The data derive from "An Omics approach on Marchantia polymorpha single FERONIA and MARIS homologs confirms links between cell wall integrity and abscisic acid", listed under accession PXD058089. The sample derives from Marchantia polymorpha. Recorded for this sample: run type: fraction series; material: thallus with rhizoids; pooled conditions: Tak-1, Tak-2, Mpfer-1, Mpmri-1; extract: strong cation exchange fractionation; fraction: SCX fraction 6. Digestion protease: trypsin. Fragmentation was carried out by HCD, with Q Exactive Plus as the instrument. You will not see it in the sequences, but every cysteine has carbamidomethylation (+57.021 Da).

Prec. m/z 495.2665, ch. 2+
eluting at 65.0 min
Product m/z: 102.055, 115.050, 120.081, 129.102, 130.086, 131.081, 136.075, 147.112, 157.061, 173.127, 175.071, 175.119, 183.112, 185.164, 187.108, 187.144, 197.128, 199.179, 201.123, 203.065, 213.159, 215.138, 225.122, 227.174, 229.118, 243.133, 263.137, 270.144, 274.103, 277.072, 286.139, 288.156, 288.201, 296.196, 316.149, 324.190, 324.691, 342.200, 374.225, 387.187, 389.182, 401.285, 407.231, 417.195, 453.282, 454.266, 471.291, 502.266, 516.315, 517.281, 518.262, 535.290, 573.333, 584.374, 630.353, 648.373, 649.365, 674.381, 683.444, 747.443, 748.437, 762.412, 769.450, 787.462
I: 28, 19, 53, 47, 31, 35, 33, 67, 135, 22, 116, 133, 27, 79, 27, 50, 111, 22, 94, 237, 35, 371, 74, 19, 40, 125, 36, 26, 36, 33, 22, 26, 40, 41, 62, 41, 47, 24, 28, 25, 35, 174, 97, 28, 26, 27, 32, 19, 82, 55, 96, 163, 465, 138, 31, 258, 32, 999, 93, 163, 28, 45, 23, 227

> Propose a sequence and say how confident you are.
SDITGDLLR (99%)

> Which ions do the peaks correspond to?
175.07 (a2+); 175.12 (y1+); 187.14 (int IT-CO); 197.13 (int IT-H2O); 199.18 (int LL-CO); 201.12 (int DI-CO); 203.07 (b2+); 215.14 (int IT); 227.17 (int LL); 229.12 (int DI); 274.10 (int TGD); 286.14 (int GDL); 288.16 (a3+); 288.20 (y2+); 316.15 (b3+); 387.19 (int DITG); 401.29 (y3+); 417.20 (b4+); 516.32 (y4+); 573.33 (y5+); 674.38 (y6+); 769.45 (y7-H2O+); 787.46 (y7+)
Probable co-eluting peptide: ELVLQM[Oxidation]LK [z=2] - 147.11 (y1+); 243.13 (b2+); 342.20 (b3+); 407.23 (y3+); 535.29 (y4+); 648.37 (y5+); 747.44 (y6+)